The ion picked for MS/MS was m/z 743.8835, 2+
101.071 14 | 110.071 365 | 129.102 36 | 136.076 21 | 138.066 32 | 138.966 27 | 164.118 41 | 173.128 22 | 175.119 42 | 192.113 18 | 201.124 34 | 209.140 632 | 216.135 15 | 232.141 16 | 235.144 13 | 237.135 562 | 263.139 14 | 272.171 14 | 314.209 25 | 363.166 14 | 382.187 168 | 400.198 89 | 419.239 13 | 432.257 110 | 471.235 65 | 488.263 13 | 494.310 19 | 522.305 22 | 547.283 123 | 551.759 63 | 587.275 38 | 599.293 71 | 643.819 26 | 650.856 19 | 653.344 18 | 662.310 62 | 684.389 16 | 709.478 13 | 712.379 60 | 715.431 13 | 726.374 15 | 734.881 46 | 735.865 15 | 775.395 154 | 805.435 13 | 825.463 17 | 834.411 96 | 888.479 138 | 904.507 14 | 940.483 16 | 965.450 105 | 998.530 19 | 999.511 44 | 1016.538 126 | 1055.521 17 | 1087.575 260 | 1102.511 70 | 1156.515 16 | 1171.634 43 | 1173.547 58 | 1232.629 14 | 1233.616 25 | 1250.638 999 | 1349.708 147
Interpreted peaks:
- y1, 175.119
- y2, 232.141
- y4, 432.257
- y5, 547.283
- y6, 662.310
- y7, 775.395
- y8, 888.479
- y9, 1016.538
- y10, 1087.575
- y11, 1250.638
- y12, 1349.708
- b2, 237.135
- b3, 400.198
- b4, 471.235
- b5, 599.293
- b6, 712.379
- b7, 825.463
- b8, 940.483
- b9, 1055.521
- y9-H2O, 998.530
- y9-NH3, 999.511
- y11-H2O, 1232.629
- y11-NH3, 1233.616
- b3-H2O, 382.187
- a2, 209.140
- parent-H2O++, 734.881
- internal-TV-CO, 173.128
- internal-TV, 201.124
- internal-VY-CO, 235.144
- internal-VY, 263.139
- internal-YAQ, 363.166
- imm. Q, 101.071
- imm. H, 110.071
- imm. Y, 136.076
Proposed sequence: HVYAQIIDDTVGR
ID confidence: 90%
Modified residues: none
Molecular formula: C65H103N19O21
Theoretical neutral mass: 1485.7576 Da
Matched intensity: 83%
Cleavages seen: 11 of 12
Protein: Large ribosomal subunit protein uL18 (rplR, B2UQM6)
Location: 38-50
Species: Akkermansia muciniphila

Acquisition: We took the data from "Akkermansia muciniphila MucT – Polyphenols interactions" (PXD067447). Species: Akkermansia muciniphila ATCC BAA-835. The protein sample was treated with trypsin for digestion. How were the spectra acquired? On Orbitrap Exploris 480, using HCD.